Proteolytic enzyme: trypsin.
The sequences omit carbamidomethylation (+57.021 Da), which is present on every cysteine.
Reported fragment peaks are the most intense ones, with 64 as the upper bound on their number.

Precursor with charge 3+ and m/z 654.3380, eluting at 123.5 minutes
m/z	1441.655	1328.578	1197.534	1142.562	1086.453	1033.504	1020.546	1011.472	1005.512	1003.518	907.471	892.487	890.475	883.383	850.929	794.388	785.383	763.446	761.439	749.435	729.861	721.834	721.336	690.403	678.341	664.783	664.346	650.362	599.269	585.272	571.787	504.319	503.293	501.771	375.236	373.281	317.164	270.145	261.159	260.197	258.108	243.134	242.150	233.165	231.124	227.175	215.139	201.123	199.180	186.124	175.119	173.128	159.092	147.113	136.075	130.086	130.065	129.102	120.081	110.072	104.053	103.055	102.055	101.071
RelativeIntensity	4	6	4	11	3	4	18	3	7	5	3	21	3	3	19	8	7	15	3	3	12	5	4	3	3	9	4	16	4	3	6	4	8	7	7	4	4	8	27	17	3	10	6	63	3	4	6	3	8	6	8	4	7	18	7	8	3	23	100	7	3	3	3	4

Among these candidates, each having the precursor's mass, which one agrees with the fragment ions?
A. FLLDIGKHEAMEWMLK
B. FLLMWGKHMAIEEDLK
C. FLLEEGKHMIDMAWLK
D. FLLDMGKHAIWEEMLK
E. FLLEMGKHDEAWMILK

Option: E; peptide: FLLEMGKHDEAWMILK.

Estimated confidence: confident
Peak identities:
  147.113 y1
  260.197 y2
  373.281 y3
  504.319 y4
  690.403 y5
  761.439 y6
  890.475 y7
  1005.512 y8
  1142.562 y9
  571.787 y9 2+
  664.346 y11 2+
  729.861 y12 2+
  794.388 y13 2+
  850.929 y14 2+
  907.471 y15 2+
  261.159 b2
  503.293 b4
  129.102 y1-H2O
  130.086 y1-NH3
  785.383 y13-H2O 2+
  233.165 a2
  186.124 GK internal
  199.180 LL-CO internal
  215.139 LE-CO internal
  227.175 LL internal
  243.134 LE internal
  317.164 MGK internal
  102.055 Imm-E
  104.053 Imm-M
  110.072 Imm-H
  120.081 Imm-F
  159.092 Imm-W